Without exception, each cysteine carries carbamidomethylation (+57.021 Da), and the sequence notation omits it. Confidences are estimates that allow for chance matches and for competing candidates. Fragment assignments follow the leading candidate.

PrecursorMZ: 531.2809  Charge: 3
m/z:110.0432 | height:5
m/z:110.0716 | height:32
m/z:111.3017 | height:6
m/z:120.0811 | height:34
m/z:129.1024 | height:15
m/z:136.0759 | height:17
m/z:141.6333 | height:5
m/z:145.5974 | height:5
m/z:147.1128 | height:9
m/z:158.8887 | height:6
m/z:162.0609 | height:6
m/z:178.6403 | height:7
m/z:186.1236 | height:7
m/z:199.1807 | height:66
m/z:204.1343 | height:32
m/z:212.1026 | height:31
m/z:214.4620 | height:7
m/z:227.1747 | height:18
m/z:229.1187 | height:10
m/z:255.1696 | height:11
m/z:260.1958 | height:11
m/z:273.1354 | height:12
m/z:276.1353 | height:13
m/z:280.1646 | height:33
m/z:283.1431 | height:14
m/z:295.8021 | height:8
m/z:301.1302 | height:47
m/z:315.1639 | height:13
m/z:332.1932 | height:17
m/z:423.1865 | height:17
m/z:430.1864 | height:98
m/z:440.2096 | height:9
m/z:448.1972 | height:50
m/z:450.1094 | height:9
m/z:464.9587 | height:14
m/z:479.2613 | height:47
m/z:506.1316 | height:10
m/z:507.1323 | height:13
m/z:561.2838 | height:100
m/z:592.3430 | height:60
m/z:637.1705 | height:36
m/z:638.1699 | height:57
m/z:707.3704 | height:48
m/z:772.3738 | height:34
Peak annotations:
147.1128 → y(1) +K
204.1343 → y(2) +G
332.1932 → y(3) +Q
479.2613 → y(4) +F
592.3430 → y(5) +L
707.3704 → y(6) +D
301.1302 → b(2) +HY
448.1972 → b(3) +F
561.2838 → b(4) +L
772.3738 → b(6) +PN
129.1024 → y(1)-H2O
186.1236 → y(2)-H2O
315.1639 → y(3)-NH3
430.1864 → b(3)-H2O
273.1354 → a(2)
212.1026 → int PN
229.1187 → int LD
276.1353 → int FQ
110.0716 → H immonium
120.0811 → F immonium
136.0759 → Y immonium
Ranking:
  HYFLPNLDLFQGK: near certain, 99%
PTMs: none | Formula: C77H110N18O19 | Precursor error: +0.9 ppm | Explained intensity: 66% | Observed mass: 1590.821 Da | Residues the ladder does not order: H1-Y2, P5-N6

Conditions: Biological source: Homo sapiens. MS/MS fragmentation: HCD.